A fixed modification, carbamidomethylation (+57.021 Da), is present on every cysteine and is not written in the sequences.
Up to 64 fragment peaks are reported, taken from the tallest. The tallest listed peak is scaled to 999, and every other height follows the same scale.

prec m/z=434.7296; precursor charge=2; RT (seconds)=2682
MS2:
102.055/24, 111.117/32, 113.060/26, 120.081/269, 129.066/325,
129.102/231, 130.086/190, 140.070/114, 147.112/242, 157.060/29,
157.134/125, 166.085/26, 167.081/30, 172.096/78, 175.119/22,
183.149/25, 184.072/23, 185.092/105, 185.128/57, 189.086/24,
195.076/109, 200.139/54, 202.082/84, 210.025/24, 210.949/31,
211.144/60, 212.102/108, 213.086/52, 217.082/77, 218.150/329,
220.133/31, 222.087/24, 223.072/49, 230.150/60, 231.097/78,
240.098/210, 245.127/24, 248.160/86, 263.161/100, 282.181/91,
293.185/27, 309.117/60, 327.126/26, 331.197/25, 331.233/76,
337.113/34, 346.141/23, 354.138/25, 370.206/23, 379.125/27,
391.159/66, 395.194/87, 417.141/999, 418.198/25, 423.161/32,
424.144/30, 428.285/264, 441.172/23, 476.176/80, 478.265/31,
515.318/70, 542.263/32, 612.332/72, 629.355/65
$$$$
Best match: (-17.03)-QQNSPLAK
Conf.: high, 99%
PTMs: cyclisation to pyroglutamate on the N-terminus
Chemical formula: C37H61N11O13
Error: -0.4 ppm
Share of listed intensity explained: 38%
Source protein: Misshapen-like kinase 1 (MINK1, Q8N4C8)
Taxon: Homo sapiens
Order taken from the database: Q1-Q2
Marked peaks: 218.15 [y2+], 428.29 [y4+], 147.11 [y1+], 129.10 [y1-H2O+], 240.10 [b2+], 130.09 [y1-NH3+], 212.10 [a2+], 282.18 [int. PLA], 331.23 [y3+], 612.33 [y6-NH3+], 515.32 [y5+], 629.36 [y6+], 200.14 [y2-H2O+], 223.07 [b2-NH3+], 337.11 [b3-NH3+], 423.16 [b4-H2O+], 424.14 [b4-NH3+], 354.14 [b3+], 222.09 [b2-H2O+], 441.17 [b4+], 370.21 [y7-H2O++]

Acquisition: The sample is from Homo sapiens. Conditions of this sample: run type: fraction series; material: post-mortem brain tissue; clinical group: dementia; fraction: ERLIC fraction 08. Protease: trypsin. Note that fragmentation was by HCD.